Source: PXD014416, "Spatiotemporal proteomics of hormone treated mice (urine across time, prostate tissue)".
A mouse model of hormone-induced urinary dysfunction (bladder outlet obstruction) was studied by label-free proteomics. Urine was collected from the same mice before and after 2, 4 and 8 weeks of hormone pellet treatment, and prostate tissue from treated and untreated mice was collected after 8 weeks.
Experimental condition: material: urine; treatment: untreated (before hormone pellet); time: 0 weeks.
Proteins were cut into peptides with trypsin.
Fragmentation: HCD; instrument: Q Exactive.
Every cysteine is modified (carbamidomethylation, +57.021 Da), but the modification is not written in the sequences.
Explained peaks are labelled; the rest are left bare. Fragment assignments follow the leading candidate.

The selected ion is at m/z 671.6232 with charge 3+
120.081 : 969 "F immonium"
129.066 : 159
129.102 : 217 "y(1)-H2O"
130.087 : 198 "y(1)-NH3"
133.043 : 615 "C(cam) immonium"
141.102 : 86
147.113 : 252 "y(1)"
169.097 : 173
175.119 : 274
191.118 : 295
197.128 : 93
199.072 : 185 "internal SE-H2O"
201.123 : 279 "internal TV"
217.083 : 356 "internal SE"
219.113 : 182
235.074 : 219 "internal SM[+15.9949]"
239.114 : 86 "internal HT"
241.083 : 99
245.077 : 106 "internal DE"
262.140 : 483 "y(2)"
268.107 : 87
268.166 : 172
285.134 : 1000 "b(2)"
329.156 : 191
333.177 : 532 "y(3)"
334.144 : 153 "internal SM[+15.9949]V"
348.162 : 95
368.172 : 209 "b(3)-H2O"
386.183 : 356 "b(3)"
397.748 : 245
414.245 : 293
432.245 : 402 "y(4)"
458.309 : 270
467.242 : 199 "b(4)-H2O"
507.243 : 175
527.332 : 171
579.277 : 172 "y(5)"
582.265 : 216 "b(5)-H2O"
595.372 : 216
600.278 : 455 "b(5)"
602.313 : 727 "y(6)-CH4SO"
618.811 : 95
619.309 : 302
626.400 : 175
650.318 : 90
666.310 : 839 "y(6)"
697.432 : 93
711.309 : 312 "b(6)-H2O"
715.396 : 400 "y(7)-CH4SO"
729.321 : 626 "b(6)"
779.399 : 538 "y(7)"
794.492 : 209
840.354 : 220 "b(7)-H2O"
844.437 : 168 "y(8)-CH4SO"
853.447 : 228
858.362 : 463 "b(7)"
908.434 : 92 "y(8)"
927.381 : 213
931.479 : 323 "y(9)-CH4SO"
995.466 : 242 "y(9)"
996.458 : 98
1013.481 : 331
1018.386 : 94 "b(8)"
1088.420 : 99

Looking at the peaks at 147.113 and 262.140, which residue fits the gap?
Difference 115.027, in line with aspartate (D) (residue mass 115.027).

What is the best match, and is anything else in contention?
FHTVDEECSELSM[+15.9949]VADK
Confidence: 99%

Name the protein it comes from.
Major urinary protein 14 (Mup14, B8JI96), residues 45 to 61.

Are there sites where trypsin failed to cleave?
The peptide contains none.